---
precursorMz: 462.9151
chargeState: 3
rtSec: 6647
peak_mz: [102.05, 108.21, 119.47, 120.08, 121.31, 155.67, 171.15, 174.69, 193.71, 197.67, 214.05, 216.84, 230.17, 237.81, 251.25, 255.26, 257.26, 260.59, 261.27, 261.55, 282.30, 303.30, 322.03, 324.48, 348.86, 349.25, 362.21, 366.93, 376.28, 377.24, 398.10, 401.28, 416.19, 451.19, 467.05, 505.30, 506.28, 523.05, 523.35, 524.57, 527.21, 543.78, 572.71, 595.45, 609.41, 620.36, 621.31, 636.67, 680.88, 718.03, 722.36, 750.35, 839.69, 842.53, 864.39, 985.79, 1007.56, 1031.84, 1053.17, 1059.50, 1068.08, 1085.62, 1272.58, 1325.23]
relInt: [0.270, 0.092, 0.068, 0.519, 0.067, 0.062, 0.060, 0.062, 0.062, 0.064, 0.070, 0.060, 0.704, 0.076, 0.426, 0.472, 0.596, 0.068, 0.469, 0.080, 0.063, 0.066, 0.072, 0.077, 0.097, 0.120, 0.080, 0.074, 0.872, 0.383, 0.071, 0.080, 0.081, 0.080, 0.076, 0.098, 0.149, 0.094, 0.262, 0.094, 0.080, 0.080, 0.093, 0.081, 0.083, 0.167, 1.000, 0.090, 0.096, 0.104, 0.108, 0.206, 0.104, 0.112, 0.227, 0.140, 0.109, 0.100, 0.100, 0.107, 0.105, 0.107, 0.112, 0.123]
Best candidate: [+229.1629]-FEDENFK[+229.1629]
Estimated confidence: 0.99
Modifications: a TMT 6/10/11-plex tag on the N-terminus and a TMT 6/10/11-plex tag on K7; Calculated mass: 1385.7233 Da; Intensity explained: 45%; Bond coverage: 6 of 6; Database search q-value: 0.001; Precursor neutral mass: 1385.723 Da; Residues whose order the peaks leave open: none
What each peak is:
102.05	imm(E)
120.08	imm(F)
230.17	tag ion
349.25	a1
376.28	y1
377.24	b1
506.28	b2
523.35	y2
620.36	y3-NH3
621.31	b3
722.36	a4
750.35	b4
864.39	b5

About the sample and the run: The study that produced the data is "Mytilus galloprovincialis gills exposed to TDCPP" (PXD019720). The biological material was derived from Mytilus galloprovincialis. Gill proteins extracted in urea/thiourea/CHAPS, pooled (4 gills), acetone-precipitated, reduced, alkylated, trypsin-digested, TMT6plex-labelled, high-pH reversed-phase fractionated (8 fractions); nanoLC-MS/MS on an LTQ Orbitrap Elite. The sample: run type: fraction series; material: gills; mixed conditions: control, solvent control (acetone) and TDCPP 10 µg/L at 7 and 28 days; extract: high pH reversed-phase peptide fraction; fraction: fraction 3. Protease for the digest: trypsin. The instrument in this experiment was LTQ Orbitrap Elite.